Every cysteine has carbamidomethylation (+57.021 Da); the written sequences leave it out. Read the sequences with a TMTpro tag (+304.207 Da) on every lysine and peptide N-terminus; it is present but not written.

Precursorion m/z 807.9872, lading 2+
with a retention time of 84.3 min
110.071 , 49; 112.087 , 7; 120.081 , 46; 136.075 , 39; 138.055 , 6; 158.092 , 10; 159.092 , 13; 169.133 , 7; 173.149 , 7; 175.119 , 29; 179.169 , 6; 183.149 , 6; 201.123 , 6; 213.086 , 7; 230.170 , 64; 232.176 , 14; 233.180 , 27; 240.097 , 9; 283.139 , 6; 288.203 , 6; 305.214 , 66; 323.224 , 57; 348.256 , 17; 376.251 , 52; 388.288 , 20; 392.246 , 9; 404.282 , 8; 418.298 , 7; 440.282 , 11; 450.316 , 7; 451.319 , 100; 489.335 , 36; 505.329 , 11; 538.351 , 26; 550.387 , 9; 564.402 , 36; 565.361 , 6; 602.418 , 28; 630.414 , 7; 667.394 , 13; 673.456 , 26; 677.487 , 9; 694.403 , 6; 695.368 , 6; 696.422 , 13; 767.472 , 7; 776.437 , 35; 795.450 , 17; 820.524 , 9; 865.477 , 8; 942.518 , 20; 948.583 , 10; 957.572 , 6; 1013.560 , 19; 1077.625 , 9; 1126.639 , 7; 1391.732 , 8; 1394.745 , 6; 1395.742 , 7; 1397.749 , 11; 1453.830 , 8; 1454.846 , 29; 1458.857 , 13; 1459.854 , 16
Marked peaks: 451.319 = y1 +K; 538.351 = y2 +S; 667.394 = y3 +E; 795.450 = y4 +Q; 942.518 = y5 +F; 1013.560 = y6 +A; 1126.639 = y7 +L; 376.251 = b1 +A; 489.335 = b2 +L; 602.418 = b3 +L; 673.456 = b4 +A; 820.524 = b5 +F; 948.583 = b6 +Q; 1077.625 = b7 +E; 348.256 = a1; 120.081 = Imm-F; 305.214 = intact tag
Best candidate: ALLAFQESK [99%]
Molecular formula: C62[13C]14H125N13[15N]4O20
Calculated monoisotopic mass: 1613.9638 Da
Share of listed intensity explained: 42%
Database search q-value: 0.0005
From protein: C4b-binding protein beta chain (C4BPB, P20851)
Residues: 205-213
Organism: Homo sapiens
Precursor neutral mass: 1613.960 Da

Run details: Origin (species): Homo sapiens. The peptides come from proteins digested with trypsin. Fragmentation: HCD; instrument: Orbitrap Exploris 480.